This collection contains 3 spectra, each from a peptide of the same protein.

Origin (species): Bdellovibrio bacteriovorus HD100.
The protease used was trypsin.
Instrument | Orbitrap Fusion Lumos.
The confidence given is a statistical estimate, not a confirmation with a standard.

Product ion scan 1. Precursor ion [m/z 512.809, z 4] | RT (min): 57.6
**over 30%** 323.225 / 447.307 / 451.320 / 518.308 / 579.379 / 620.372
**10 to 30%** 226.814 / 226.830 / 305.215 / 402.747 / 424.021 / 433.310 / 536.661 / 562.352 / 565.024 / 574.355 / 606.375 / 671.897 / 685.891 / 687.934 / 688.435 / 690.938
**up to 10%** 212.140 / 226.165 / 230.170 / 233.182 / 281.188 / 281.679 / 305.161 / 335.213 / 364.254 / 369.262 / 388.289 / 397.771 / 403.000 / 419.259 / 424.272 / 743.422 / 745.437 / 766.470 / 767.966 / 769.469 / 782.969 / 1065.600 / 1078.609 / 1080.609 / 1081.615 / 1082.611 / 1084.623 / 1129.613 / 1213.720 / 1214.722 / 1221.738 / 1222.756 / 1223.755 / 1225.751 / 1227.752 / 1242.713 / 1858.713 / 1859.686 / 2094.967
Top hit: (+304.21)-K(+304.21)GVMTNMVQK(+304.21) (prob. 0.99)
Assignments: [(451.320, "y1"), (226.165, "y1^2"), (579.379, "y2"), (369.262, "b1^2"), (397.771, "b2^2"), (447.307, "b3^2"), (620.372, "b6^2"), (685.891, "b7^2"), (433.310, "y1-H2O"), (562.352, "y2-NH3"), (281.679, "y2-NH3^2"), (1221.738, "b6-H2O"), (305.215, "cleaved tag")]

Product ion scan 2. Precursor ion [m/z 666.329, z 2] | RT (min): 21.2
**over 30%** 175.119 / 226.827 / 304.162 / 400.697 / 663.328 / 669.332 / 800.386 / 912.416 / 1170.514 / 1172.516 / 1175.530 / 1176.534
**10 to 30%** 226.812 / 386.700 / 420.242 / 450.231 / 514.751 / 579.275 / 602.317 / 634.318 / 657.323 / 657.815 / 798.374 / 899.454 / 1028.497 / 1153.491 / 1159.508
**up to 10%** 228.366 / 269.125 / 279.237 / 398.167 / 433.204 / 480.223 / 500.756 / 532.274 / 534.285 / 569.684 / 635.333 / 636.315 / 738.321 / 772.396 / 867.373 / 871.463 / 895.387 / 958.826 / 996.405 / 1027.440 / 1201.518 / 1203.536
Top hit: (+304.21)-DNEHVEER (prob. 0.99)
Assignments: [(175.119, "y1"), (304.162, "y2"), (433.204, "y3"), (532.274, "y4"), (669.332, "y5"), (798.374, "y6"), (912.416, "y7"), (420.242, "b1"), (534.285, "b2"), (663.328, "b3"), (800.386, "b4"), (400.697, "b4^2"), (899.454, "b5"), (450.231, "b5^2"), (1028.497, "b6"), (514.751, "b6^2"), (579.275, "b7^2"), (895.387, "y7-NH3"), (635.333, "a3"), (772.396, "a4"), (871.463, "a5"), (657.323, "prec-H2O^2"), (657.815, "prec-NH3^2"), (480.223, "internal-NEHV")]

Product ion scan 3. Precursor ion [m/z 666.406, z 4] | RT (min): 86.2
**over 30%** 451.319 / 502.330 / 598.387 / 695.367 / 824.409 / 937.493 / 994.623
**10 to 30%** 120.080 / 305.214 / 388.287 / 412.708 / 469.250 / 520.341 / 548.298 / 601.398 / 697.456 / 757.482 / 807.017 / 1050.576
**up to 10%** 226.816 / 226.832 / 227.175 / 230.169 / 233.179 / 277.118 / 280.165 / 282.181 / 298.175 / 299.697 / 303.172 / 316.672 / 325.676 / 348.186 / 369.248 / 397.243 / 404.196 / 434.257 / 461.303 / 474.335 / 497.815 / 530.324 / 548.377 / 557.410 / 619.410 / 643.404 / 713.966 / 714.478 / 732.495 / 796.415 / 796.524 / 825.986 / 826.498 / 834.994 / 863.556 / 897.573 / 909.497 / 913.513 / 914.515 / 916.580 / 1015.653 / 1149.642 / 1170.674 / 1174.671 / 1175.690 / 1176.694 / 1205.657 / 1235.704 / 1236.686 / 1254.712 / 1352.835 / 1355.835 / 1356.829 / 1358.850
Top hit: (+304.21)-ENFELLVSK(+304.21)PTVVFK(+304.21) (prob. 0.99)
Assignments: [(451.319, "y1"), (598.387, "y2"), (299.697, "y2^2"), (697.456, "y3"), (796.524, "y4"), (897.573, "y5"), (994.623, "y6"), (497.815, "y6^2"), (713.966, "y7^2"), (757.482, "y8^2"), (807.017, "y9^2"), (863.556, "y10^2"), (434.257, "b1"), (548.298, "b2"), (695.367, "b3"), (824.409, "b4"), (937.493, "b5"), (1050.576, "b6"), (1149.642, "b7"), (1236.686, "b8"), (834.994, "b9^2"), (825.986, "b9-H2O^2"), (796.415, "a4"), (909.497, "a5"), (227.175, "internal-LL"), (277.118, "internal-FE"), (280.165, "internal-PTV-H2O"), (298.175, "internal-PTV"), (397.243, "internal-PTVV"), (502.330, "internal-SK(+304.21)-H2O"), (520.341, "internal-SK(+304.21)"), (601.398, "internal-VSK(+304.21)-H2O"), (619.410, "internal-VSK(+304.21)"), (732.495, "internal-LVSK(+304.21)"), (120.080, "imm F"), (305.214, "cleaved tag")]

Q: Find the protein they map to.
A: Large ribosomal subunit assembly factor BipA (typA, Q6MRF0).

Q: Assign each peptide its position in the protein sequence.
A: DNEHVEER (37-44), ENFELLVSKPTVVFK (378-392), KGVMTNMVQK (425-434).

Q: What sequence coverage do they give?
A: 33 of its 604 residues (5%).